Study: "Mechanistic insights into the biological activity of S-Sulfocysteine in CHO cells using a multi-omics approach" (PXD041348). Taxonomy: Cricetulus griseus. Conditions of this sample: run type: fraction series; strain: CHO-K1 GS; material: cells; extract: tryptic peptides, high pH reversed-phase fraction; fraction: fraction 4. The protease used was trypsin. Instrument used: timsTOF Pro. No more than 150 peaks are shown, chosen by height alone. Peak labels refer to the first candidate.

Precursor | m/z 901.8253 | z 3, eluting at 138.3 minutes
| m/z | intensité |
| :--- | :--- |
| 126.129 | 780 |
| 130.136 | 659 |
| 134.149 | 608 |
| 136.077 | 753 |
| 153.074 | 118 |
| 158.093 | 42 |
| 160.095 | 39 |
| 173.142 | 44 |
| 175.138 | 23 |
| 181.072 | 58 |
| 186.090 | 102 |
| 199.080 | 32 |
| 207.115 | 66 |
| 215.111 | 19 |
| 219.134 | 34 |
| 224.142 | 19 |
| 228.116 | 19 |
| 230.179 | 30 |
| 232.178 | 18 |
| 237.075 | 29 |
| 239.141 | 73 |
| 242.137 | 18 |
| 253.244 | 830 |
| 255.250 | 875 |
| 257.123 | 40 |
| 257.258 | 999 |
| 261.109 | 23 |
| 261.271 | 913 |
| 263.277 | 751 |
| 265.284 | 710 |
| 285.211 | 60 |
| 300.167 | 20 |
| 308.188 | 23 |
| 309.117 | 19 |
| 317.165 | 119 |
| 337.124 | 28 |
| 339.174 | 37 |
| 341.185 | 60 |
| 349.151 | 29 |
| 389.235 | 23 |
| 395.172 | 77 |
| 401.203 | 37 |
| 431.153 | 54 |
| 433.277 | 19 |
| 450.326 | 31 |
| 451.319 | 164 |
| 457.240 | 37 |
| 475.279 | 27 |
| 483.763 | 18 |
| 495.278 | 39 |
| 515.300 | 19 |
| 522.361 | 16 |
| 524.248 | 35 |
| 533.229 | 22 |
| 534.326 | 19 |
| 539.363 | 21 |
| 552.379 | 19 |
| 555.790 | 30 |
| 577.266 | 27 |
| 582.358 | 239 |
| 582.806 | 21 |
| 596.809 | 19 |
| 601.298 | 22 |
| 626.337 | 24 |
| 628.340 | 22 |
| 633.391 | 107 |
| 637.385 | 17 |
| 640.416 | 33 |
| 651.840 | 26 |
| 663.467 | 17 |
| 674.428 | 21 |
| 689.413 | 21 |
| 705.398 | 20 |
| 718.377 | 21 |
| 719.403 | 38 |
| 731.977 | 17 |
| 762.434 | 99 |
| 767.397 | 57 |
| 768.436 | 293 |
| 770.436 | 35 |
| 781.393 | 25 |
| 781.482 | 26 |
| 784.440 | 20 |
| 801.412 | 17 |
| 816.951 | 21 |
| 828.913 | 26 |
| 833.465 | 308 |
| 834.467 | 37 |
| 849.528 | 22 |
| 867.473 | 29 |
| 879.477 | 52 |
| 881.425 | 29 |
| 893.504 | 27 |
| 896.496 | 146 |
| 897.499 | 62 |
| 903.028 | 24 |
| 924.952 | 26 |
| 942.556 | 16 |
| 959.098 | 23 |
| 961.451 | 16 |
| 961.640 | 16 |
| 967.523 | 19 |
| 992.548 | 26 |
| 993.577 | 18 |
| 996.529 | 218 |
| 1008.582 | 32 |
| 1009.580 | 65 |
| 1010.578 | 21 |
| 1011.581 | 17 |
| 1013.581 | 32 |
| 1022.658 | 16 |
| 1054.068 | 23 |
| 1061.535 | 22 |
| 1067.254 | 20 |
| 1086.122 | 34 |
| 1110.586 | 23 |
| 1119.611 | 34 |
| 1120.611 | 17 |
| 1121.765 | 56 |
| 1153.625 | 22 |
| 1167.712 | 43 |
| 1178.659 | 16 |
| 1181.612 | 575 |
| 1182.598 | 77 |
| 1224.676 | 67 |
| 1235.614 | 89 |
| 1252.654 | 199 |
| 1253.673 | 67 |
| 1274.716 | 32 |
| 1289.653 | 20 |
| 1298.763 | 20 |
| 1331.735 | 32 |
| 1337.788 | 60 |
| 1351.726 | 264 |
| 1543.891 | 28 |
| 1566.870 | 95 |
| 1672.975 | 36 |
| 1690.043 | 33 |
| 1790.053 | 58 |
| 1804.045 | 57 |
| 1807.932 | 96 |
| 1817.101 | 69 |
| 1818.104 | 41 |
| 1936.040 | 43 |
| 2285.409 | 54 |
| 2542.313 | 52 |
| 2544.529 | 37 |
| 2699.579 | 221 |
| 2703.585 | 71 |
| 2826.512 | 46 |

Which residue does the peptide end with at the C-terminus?
The residue is lysine (K).

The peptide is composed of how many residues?
Length: 18 residues.

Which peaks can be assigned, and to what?
y(1) +K(+304.21) at 451.319 | y(2) +M at 582.358 | y(3) +W at 768.436 | y(4) +Q at 896.496 | y(5) +L at 1009.580 | y(7) +SQ at 1224.676 | b(1) +(+304.21)-Q at 433.277 | b(2) +T at 534.326 | b(3) +V at 633.391 | b(4) +E at 762.434 | b(5) +A at 833.465 | b(6) +Y at 996.529 | b(7) +N at 1110.586 | b(8) +A at 1181.612 | b(9) +A at 1252.654 | b(10) +V at 1351.726 | b(14) at 1807.932 | b(15) +Q at 1936.040 | y(4)-NH3 at 879.477 | y(5)-NH3 at 992.548 | b(9)-NH3 at 1235.614 | int NAA at 257.123 | int AYN at 349.151 | int TVEA at 401.203 | int QSQL at 457.240 | immonium Y at 136.077 | reporter at 126.129 | reporter at 130.136 | reporter at 134.149 | b(5) isotope at 834.467 | y(4) isotope at 897.499 | y(5) isotope at 1010.578 | y(5) 2nd isotope at 1011.581

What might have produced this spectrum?
#1 (+304.21)-QTVEAYNAAVQSQLQWMK(+304.21) - 0.90

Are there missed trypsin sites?
Missed cleavages: none.